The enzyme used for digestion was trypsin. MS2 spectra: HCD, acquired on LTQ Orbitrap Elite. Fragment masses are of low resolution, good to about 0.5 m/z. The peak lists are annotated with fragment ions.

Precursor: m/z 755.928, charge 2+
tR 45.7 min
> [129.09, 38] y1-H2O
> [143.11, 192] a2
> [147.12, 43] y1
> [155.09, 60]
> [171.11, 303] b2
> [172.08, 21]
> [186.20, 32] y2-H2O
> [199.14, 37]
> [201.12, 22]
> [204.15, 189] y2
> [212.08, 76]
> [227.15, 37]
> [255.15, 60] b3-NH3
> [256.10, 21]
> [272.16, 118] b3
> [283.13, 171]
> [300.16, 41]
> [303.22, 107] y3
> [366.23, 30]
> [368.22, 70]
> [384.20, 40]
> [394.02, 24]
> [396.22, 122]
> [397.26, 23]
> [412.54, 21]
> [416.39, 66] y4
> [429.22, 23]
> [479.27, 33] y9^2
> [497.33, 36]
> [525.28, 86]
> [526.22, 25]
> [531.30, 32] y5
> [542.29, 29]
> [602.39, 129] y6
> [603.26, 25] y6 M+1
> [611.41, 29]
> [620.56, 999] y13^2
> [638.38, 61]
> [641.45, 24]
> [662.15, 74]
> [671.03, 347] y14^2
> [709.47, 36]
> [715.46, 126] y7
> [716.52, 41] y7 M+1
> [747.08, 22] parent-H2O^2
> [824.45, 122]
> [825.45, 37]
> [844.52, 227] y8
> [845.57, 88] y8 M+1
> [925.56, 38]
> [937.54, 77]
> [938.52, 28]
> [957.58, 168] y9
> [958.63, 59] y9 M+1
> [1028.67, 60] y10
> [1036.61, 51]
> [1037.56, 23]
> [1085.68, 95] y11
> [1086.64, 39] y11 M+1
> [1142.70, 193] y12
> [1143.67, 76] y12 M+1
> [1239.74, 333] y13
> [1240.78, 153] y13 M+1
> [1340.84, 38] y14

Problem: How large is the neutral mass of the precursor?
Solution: The neutral mass is 1509.841 Da, from (m/z − 1.00728) × 2.

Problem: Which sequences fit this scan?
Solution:
- AVTPGGAIEIADIVGK 99%

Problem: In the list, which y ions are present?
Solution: y1, y2, y3, y4, y5, y6, y7, y8, y9, y10, y11, y12, y13 and y14.

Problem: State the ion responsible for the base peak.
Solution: m/z: 620.56 | Ion: y13^2 | Description: the last 13 residues (PGGAIEIADIVGK), charge 2+

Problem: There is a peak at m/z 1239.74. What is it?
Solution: m/z 1239.74 = y13; the last 13 residues (PGGAIEIADIVGK), charge 1+.